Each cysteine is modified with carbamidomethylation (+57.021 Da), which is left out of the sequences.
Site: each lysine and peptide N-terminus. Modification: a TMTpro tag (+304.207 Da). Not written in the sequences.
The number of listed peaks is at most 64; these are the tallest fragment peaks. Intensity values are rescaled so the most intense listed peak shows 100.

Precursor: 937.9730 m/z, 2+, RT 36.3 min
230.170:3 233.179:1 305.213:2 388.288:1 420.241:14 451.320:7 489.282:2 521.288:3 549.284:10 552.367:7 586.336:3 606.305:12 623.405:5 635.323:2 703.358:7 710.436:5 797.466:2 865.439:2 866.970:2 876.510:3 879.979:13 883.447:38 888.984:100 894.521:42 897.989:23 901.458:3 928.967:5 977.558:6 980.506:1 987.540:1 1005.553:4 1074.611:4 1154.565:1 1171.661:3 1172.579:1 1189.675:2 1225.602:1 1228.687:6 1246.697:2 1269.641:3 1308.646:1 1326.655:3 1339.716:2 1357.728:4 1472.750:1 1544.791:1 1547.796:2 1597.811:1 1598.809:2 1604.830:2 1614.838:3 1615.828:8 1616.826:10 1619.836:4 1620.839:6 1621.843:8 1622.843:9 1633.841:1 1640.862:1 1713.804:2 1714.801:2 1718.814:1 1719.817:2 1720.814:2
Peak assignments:
* 451.320 = y1
* 552.367 = y2
* 623.405 = y3
* 710.436 = y4
* 797.466 = y5
* 894.521 = y6
* 1172.579 = y8
* 1269.641 = y9
* 635.323 = y9(2+)
* 1326.655 = y10
* 420.241 = b1
* 549.284 = b2
* 606.305 = b3
* 703.358 = b4
* 876.510 = y6-H2O
* 977.558 = y7-H3PO4
* 489.282 = y7-H3PO4(2+)
* 1074.611 = y8-H3PO4
* 1171.661 = y9-H3PO4
* 586.336 = y9-H3PO4(2+)
* 1228.687 = y10-H3PO4
* 1308.646 = y10-H2O
* 1357.728 = y11-H3PO4
* 883.447 = b6-H3PO4
* 980.506 = b7-H3PO4
* 1154.565 = b9-H3PO4
* 1225.602 = b10-H3PO4
* 521.288 = a2
* 888.984 = p-H3PO4(2+)
* 928.967 = p-H2O(2+)
* 305.213 = tag ion
Possible identities:
  DEGPPT(ph)PSSATK | 0.99
Mods: phosphorylation on T6; Chemical formula: C65[13C]14H130N15[15N]4O30P; Matched intensity: 70%; Cleavages seen: 10 of 11; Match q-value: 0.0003; Protein match: Oxysterol-binding protein-related protein 5 (OSBPL5, Q9H0X9); Location: 59-70; Organism: Homo sapiens

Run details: Species: Homo sapiens. Recorded for this sample: run type: fraction series; extract: Fe-NTA phosphopeptide enrichment; fraction: 9. The protease used was trypsin. Fragmentation: HCD; instrument: Orbitrap Ascend.